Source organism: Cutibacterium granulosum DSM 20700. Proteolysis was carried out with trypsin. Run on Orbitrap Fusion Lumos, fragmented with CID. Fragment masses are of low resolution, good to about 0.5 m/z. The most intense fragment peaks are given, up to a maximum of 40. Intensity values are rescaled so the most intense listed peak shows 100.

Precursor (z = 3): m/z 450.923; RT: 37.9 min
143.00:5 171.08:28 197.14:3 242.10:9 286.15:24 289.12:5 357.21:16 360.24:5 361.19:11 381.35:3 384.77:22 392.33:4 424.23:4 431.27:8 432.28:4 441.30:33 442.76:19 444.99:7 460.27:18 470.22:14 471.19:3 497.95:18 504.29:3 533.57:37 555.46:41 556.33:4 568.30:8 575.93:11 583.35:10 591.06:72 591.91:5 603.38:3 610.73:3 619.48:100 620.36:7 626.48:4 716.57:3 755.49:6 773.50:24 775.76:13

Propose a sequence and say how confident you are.
LGADLLTVHAAGGR
Reliability: confident

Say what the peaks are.
ion	m/z
b2	171.08
b3	242.10
y3	289.12
b4	357.21
y4	360.24
y8 2+	384.77
b8 2+	392.33
y5	431.27
y9 2+	441.30
b5	470.22
b5 isotope	471.19
y10 2+	497.95
y11 2+	555.46
y6	568.30
b6	583.35
y12 2+	591.06
y13 2+	619.48

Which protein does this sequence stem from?
Orotidine 5'-phosphate decarboxylase (pyrF, U1FGF9), residues 80 to 93.

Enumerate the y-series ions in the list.
y3, y4, y5, y6, y8, y9, y10, y11, y12 and y13.